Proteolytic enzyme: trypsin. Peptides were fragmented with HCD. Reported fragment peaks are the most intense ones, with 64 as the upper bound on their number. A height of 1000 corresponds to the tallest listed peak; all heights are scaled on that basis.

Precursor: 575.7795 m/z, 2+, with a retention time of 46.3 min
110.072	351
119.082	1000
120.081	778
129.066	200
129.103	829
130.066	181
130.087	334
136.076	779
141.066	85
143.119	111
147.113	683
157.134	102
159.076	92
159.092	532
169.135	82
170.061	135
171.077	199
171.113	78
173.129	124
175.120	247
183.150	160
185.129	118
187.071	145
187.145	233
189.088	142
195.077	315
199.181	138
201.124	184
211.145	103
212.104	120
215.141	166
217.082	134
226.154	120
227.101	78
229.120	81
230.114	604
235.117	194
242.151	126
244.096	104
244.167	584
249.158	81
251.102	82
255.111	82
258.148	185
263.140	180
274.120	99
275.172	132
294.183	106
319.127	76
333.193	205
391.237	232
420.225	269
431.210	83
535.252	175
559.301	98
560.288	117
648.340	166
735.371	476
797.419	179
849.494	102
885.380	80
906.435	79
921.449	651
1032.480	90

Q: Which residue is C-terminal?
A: Lysine, K.

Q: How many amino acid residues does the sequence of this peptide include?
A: It contains 9 residues.

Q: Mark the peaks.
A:
* 147.113 = y(1) +K
* 333.193 = y(2) +W
* 420.225 = y(3) +S
* 535.252 = y(4) +D
* 648.340 = y(5) +L
* 735.371 = y(6) +S
* 921.449 = y(7) +W
* 230.114 = b(2) +TQ
* 129.103 = y(1)-H2O
* 130.087 = y(1)-NH3
* 1032.480 = y(8)-NH3
* 212.104 = b(2)-H2O
* 159.092 = imm. W

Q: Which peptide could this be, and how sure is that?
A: TQWSLDSWK
ID confidence: confident

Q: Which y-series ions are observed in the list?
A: y1, y2, y3, y4, y5, y6 and y7.